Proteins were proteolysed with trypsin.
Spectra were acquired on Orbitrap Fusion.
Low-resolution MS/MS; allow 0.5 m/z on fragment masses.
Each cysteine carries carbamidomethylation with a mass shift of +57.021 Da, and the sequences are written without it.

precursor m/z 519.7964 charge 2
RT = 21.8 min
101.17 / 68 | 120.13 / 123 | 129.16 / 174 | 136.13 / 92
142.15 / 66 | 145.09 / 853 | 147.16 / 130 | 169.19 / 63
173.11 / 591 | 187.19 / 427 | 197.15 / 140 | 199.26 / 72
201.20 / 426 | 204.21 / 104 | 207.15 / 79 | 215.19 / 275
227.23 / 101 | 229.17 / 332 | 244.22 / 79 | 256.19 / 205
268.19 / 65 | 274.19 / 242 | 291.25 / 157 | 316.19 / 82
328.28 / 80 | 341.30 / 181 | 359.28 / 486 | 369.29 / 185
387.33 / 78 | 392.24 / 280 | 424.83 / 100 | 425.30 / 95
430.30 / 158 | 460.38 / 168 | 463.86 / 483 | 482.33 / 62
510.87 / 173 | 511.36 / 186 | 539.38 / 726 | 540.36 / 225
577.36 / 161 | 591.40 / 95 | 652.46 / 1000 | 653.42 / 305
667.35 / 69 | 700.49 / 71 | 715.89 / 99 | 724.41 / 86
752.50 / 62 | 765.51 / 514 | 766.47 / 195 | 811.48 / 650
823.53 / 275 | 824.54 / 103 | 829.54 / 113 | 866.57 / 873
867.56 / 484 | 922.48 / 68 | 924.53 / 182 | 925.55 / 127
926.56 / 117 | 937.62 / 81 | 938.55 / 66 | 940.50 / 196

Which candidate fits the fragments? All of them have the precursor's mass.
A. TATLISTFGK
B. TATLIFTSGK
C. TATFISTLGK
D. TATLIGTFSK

B
Matched b and y ions stand at 10 for A, 12 for B, 7 for C and 10 for D.

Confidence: 99%
Peak identities:
- y1 +K, 147.16
- y2 +G, 204.21
- y3 +S, 291.25
- y4 +T, 392.24
- y5 +F, 539.38
- y6 +I, 652.46
- y7 +L, 765.51
- y8 +T, 866.57
- y9 +A, 937.62
- b2 +TA, 173.11
- b3 +T, 274.19
- b4 +L, 387.33
- y1-H2O, 129.16
- y2-NH3, 187.19
- b3-H2O, 256.19
- b4-H2O, 369.29
- b5-H2O, 482.33
- a2, 145.09
- a4, 359.28
- precursor-H2O 2+, 510.87
- imm(F), 120.13
- y5 iso1, 540.36
- y6 iso1, 653.42
- y7 iso1, 766.47
- y8 iso1, 867.56